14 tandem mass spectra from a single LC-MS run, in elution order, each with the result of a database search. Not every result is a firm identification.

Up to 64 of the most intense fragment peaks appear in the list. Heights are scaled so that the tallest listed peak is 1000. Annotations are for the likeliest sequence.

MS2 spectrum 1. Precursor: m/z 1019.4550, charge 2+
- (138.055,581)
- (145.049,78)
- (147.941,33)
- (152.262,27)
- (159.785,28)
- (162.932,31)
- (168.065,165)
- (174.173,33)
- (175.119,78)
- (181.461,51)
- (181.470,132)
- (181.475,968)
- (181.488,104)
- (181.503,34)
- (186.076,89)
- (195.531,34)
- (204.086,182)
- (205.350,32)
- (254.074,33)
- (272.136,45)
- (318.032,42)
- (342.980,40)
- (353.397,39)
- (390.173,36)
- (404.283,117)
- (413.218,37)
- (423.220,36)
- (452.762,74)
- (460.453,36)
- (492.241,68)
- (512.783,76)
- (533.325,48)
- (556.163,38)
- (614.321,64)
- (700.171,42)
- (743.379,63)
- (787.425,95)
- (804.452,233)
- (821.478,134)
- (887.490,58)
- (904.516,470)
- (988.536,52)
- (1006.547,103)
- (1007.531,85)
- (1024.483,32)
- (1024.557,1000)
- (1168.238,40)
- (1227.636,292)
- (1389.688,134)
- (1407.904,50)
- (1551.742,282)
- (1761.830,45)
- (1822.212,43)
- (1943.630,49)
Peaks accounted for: nothing assigned
Ranked matches: none found
Neutral mass: 2036.895 Da

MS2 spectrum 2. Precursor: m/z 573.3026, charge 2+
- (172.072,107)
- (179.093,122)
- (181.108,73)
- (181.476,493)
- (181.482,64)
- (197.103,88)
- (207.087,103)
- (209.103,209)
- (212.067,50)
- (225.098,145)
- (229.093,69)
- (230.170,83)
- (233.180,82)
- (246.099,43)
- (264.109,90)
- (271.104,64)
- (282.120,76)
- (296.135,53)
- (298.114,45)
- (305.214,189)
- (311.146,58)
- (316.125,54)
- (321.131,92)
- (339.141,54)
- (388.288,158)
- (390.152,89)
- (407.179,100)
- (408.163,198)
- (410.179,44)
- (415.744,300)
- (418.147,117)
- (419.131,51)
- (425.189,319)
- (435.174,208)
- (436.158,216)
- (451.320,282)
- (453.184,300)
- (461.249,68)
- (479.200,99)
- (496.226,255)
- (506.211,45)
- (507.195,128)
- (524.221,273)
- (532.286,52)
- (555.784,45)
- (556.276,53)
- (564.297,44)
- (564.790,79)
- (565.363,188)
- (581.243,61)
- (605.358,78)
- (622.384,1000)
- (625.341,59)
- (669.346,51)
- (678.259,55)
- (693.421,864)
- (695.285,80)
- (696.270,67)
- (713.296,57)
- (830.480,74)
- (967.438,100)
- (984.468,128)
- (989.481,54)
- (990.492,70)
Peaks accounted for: nothing assigned
Ranked matches: unknown
Neutral mass: 1144.591 Da

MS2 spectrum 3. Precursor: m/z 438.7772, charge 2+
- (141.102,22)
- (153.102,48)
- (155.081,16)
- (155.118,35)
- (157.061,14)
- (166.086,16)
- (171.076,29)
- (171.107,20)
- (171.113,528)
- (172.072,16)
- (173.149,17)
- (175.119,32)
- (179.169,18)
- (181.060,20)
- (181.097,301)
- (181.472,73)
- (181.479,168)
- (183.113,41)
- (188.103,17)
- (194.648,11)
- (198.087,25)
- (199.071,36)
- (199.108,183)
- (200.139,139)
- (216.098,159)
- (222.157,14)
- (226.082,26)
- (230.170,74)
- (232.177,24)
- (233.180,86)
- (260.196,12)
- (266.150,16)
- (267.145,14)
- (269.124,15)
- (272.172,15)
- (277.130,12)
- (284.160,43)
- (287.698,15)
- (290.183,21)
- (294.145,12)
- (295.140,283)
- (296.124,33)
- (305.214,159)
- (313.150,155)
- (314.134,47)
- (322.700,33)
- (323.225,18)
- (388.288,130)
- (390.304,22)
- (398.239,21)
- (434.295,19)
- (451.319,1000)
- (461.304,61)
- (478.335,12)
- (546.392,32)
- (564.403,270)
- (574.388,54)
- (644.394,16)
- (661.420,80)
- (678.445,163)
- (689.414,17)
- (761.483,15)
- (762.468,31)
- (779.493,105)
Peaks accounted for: nothing assigned
Ranked matches: no confident match
Neutral mass: 875.540 Da

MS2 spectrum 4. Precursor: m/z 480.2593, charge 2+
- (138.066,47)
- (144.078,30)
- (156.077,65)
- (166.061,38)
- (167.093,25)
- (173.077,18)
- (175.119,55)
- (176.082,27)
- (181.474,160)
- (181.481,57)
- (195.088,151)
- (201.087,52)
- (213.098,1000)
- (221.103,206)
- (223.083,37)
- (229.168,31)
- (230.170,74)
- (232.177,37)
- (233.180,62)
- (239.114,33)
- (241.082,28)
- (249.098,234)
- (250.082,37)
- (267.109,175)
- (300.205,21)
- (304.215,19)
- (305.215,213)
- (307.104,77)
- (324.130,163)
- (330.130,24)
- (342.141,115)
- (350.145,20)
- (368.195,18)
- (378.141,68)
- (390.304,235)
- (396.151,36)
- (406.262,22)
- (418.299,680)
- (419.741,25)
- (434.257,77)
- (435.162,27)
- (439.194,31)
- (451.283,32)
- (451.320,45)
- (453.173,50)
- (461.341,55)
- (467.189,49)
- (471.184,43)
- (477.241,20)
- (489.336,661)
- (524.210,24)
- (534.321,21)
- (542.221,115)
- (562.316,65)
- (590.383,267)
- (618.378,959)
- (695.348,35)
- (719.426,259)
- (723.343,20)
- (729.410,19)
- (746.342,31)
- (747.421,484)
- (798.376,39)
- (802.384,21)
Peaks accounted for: nothing assigned
Ranked matches: unknown
Neutral mass: 958.504 Da

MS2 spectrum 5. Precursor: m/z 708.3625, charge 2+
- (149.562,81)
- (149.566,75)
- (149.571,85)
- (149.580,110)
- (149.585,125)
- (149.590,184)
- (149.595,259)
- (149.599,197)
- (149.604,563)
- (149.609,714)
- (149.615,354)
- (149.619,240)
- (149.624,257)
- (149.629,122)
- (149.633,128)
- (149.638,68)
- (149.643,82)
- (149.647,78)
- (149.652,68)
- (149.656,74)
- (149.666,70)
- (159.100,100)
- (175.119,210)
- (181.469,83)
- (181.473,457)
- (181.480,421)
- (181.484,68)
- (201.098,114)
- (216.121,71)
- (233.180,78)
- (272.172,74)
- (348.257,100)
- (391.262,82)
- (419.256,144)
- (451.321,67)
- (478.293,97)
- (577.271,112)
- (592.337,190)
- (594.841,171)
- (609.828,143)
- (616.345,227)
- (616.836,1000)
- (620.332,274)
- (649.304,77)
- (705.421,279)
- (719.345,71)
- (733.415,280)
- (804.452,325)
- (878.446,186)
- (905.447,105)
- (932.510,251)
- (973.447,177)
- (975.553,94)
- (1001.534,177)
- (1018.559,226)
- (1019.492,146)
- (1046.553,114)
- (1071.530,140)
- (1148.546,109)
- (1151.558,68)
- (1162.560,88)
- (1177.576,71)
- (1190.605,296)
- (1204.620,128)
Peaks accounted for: nothing assigned
Ranked matches: unknown
Neutral mass: 1414.710 Da

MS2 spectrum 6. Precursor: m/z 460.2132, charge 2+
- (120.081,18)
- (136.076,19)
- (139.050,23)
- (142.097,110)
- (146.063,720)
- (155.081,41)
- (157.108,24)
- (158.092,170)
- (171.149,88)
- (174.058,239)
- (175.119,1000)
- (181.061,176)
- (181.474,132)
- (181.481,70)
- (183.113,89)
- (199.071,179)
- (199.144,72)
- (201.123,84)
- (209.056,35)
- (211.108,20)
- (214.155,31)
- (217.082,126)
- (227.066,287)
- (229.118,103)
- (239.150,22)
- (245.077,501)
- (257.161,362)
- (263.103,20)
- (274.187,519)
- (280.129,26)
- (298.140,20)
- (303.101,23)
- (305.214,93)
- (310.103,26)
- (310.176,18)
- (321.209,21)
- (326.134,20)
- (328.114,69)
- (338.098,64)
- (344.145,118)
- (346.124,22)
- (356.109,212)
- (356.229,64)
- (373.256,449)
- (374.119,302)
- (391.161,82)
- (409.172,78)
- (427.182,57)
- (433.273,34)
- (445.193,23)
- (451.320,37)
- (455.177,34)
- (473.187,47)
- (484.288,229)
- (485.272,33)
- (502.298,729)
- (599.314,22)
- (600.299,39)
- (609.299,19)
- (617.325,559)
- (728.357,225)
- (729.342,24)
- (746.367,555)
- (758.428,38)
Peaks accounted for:
y1	175.119
y2	274.187
y3	373.256
y4	502.298
y5	617.325
y6	746.367
b1	174.058
b2	303.101
y1-H2O	157.108
y1-NH3	158.092
y2-NH3	257.161
y3-NH3	356.229
y4-H2O	484.288
y4-NH3	485.272
y5-H2O	599.314
y5-NH3	600.299
y6-H2O	728.357
y6-NH3	729.342
a1	146.063
internal-VV-CO	171.149
internal-VV	199.144
internal-EV-CO	201.123
internal-EV-H2O	211.108
internal-ED-CO	217.082
internal-ED-H2O	227.066
internal-EV	229.118
internal-ED	245.077
internal-DEV-H2O	326.134
internal-DEV	344.145
internal-EDE-H2O	356.109
internal-EDE	374.119
internal-EDEV	473.187
Ranked matches:
1. (+42.01)-MEDEVVR: probable
Monoisotopic mass: 918.4117 Da; Error: +0.2 ppm; Bonds covered: 6 of 6; Neutral mass: 918.412 Da; Stretches of unproven order: none

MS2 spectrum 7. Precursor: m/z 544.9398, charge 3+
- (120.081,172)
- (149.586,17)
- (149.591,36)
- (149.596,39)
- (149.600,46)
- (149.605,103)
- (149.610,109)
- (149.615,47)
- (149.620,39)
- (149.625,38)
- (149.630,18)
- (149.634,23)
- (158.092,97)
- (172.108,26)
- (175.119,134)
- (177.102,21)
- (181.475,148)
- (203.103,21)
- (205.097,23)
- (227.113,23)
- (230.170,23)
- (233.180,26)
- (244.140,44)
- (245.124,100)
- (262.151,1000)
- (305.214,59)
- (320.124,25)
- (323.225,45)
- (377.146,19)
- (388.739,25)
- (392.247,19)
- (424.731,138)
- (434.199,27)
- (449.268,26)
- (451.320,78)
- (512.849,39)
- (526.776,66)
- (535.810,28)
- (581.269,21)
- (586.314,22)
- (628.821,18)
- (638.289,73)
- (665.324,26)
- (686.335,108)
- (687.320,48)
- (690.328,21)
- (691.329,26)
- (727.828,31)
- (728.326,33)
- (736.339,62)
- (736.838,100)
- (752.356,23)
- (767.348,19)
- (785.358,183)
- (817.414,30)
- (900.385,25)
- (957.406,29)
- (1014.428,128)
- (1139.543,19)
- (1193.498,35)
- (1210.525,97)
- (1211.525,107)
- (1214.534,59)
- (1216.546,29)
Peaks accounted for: nothing assigned
Ranked matches: no reliable match
Neutral mass: 1631.798 Da

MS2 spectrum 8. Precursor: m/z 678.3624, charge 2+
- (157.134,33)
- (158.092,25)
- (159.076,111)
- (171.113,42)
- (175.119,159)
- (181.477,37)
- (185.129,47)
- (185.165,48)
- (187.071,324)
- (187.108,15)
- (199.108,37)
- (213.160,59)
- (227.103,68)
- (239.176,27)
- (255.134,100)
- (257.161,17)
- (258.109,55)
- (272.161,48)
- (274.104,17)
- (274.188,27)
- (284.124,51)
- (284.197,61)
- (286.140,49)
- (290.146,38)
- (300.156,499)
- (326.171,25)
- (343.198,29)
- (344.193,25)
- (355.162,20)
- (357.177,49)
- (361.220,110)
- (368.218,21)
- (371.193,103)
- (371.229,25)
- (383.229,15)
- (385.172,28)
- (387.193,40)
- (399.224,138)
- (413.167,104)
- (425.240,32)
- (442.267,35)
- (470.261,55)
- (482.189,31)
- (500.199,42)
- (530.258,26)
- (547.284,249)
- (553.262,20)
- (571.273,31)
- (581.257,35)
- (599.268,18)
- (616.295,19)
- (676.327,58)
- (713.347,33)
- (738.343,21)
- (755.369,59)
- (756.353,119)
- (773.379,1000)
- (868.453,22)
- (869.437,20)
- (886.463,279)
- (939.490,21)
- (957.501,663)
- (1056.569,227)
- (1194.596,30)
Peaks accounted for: nothing assigned
Ranked matches: unknown
Neutral mass: 1354.710 Da

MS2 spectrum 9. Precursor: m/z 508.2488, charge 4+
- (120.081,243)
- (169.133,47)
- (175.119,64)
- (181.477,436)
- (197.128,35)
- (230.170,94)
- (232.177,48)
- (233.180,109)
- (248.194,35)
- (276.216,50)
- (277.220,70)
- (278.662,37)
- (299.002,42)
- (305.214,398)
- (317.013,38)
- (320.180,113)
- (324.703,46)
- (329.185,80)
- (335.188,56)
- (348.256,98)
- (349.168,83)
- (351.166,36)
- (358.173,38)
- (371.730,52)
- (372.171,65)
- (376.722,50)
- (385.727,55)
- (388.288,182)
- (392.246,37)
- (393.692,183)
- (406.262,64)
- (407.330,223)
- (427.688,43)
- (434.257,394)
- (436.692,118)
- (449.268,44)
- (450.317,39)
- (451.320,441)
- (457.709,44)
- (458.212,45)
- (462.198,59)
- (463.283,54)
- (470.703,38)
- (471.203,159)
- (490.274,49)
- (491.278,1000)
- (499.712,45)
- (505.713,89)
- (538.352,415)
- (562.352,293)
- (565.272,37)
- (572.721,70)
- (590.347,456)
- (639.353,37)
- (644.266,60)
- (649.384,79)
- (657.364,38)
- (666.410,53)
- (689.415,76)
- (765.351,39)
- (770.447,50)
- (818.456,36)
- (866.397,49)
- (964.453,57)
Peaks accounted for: nothing assigned
Ranked matches: not identified
Neutral mass: 2028.966 Da

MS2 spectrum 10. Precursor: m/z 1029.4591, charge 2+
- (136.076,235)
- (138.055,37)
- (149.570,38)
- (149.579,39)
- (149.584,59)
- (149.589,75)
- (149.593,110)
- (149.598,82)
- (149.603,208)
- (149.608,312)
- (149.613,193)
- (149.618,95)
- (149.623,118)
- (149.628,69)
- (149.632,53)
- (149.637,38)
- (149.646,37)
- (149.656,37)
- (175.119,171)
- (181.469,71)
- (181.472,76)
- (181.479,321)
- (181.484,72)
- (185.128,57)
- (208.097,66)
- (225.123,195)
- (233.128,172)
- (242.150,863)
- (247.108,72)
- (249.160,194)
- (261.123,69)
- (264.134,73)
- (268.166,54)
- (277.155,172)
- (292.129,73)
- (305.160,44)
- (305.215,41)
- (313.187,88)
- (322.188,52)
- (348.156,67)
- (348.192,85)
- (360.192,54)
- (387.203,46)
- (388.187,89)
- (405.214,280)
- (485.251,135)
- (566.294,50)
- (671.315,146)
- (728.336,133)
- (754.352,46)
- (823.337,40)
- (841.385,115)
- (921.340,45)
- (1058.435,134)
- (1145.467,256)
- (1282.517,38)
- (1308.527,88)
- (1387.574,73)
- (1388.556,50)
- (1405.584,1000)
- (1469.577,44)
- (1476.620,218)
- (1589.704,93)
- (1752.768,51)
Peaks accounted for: nothing assigned
Ranked matches: no peptide assigned
Neutral mass: 2056.904 Da

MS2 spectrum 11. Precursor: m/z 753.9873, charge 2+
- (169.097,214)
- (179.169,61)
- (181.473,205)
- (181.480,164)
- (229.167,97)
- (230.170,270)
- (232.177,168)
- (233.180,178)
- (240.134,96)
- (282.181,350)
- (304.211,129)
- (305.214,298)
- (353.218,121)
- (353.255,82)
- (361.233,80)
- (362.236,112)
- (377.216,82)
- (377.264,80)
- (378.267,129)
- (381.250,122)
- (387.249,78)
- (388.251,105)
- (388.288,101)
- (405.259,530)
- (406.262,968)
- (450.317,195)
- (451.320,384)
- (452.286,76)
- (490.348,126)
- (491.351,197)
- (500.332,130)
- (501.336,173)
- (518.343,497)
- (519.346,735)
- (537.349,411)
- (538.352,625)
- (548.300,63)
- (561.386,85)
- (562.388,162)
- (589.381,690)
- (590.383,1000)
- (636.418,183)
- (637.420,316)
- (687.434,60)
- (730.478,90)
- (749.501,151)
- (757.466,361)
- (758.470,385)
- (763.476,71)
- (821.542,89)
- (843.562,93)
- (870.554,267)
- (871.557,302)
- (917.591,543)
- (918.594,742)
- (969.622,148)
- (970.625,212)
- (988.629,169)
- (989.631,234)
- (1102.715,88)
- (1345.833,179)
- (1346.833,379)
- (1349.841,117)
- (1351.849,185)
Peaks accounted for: nothing assigned
Ranked matches: no peptide assigned
Neutral mass: 1505.960 Da
Several fragments fit a peptide of similar m/z: (+304.21)-TIAPALVSK(+304.21), 2+, precursor 754.49. Ions: y1 451.320, b2 519.346, y2 538.352, b3 590.383, y3 637.420, b4 687.434, b5 758.470, y5 821.542, b6 871.557, y6 918.594, b7 970.625, y7 989.631, y8 1102.715

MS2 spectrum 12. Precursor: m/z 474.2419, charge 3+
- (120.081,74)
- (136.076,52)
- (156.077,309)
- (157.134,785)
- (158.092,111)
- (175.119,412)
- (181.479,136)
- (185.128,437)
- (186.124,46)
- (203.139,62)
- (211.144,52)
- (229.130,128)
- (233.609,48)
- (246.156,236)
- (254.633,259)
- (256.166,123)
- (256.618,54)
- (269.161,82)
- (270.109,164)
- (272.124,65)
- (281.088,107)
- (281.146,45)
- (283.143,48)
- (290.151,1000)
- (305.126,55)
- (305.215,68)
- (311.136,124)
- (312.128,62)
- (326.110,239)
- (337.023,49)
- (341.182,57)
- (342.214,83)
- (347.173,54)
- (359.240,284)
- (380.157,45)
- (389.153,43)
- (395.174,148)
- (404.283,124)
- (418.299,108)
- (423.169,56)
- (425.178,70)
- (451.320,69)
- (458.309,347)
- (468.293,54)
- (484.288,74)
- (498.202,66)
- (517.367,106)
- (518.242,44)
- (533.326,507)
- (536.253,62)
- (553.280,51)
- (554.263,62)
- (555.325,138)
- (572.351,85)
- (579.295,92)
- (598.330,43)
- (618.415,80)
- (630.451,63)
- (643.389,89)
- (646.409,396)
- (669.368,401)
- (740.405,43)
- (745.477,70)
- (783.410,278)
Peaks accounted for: nothing assigned
Ranked matches: no peptide assigned
Neutral mass: 1419.704 Da

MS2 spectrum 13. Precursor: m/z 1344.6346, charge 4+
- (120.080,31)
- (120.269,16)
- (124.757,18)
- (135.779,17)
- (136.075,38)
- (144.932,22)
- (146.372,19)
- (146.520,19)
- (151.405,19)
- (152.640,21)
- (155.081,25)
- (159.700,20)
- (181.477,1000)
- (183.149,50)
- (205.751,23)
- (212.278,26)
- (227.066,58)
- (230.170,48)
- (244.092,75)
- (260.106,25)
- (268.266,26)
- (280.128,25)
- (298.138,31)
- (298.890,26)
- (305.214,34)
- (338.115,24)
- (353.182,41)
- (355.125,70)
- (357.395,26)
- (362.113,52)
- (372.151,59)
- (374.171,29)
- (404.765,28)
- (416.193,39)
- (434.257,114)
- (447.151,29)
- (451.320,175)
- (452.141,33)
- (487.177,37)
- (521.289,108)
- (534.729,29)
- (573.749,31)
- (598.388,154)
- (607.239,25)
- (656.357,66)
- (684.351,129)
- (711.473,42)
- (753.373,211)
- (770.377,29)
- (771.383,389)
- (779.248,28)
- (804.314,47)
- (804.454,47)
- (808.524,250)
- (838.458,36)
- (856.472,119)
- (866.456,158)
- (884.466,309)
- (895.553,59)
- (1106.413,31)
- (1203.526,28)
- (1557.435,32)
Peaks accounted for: nothing assigned
Ranked matches: none found
Neutral mass: 5374.509 Da

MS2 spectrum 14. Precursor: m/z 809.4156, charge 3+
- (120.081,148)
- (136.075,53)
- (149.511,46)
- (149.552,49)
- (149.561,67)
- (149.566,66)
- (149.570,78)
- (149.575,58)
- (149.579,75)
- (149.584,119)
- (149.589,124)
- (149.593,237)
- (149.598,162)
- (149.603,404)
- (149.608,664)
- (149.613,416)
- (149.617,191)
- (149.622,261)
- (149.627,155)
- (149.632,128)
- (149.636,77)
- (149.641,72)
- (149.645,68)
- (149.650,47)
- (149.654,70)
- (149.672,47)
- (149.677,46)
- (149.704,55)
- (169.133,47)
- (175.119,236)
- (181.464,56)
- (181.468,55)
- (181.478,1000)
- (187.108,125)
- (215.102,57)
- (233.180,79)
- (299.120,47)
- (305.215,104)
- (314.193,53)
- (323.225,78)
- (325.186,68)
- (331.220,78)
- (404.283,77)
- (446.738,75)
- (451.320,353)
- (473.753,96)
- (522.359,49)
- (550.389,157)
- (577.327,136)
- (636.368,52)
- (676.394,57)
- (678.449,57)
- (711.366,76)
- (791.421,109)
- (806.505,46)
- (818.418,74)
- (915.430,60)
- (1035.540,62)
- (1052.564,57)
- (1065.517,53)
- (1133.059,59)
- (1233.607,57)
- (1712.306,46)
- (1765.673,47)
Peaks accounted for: nothing assigned
Ranked matches: no confident match
Neutral mass: 2425.225 Da

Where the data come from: Species listed for the study: Homo sapiens and Mus musculus. Recorded for this sample: run type: fraction series; material: hippocampus; tmt channels: wild type and Crbn knockout mice (4 each); fraction: 4. The sample was digested using trypsin. The fragmentation method was HCD, and the measurements were made on Orbitrap Eclipse.